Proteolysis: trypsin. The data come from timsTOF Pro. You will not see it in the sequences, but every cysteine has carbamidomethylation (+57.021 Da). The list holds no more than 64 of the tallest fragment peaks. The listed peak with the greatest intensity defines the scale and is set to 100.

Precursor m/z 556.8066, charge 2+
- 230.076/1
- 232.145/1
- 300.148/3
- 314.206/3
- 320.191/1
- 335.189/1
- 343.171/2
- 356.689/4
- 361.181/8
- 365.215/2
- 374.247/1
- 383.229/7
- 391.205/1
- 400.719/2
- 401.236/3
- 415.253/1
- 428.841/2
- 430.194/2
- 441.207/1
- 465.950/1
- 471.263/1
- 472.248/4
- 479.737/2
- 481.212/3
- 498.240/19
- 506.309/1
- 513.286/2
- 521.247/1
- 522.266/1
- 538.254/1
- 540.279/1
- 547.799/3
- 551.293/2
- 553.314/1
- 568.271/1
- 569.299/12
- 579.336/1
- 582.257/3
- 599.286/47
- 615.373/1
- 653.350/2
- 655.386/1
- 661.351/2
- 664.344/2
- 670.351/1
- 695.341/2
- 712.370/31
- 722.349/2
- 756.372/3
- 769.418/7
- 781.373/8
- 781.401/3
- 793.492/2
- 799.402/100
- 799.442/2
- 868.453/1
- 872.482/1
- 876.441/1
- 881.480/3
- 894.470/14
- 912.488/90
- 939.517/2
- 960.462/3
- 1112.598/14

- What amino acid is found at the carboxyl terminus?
  R, that is, arginine.

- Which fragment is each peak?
  361.181 (y3); 498.240 (y4); 599.286 (y5); 300.148 (y5(2+)); 712.370 (y6); 356.689 (y6(2+)); 799.402 (y7); 912.488 (y8); 513.286 (y9(2+)); 314.206 (b3); 401.236 (b4); 615.373 (b6); 343.171 (y3-18); 481.212 (y4-17); 582.257 (y5-17); 695.341 (y6-17); 894.470 (y8-18); 383.229 (b4-18); 547.799 (prec-18(2+)); 1112.598 (prec); 415.253 (internal LSLT)

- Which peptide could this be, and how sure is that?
  SILSLTHEGR [99%]

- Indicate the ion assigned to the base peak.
  What appears at m/z 799.402 is y7, namely the last 7 residues (SLTHEGR), charge 1+.

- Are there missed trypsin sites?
  It has none.

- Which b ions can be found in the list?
  b3, b4 and b6.